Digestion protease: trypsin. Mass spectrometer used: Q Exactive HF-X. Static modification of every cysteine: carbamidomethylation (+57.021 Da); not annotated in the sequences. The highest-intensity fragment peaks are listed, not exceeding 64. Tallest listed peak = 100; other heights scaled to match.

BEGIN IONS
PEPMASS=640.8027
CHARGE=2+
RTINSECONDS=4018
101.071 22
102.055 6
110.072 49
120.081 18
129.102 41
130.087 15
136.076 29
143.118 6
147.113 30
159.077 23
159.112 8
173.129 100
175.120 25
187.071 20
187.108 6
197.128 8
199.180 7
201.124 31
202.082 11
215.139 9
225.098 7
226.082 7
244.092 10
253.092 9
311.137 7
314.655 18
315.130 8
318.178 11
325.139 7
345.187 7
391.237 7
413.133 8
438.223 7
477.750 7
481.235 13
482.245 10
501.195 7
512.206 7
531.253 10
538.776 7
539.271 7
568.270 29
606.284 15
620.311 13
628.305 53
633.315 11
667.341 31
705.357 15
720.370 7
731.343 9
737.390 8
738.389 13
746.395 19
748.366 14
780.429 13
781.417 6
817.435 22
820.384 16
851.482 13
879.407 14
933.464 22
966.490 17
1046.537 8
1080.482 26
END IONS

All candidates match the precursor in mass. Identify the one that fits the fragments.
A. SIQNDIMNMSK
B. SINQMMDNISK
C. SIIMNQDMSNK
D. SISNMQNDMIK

Choose D, SISNMQNDMIK. Matched b and y ions per candidate: 3 for A, 3 for B, 3 for C and 7 for D.

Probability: 99%
Peak annotations:
- imm(Q), 101.071
- y1-H2O+, 129.102
- y1-NH3+, 130.087
- y1+, 147.113
- a2+, 173.129
- b2+, 201.124
- y3+, 391.237
- y5+, 620.311
- y6-NH3+, 731.343
- y6+, 748.366
- y7+, 879.407
- y9+, 1080.482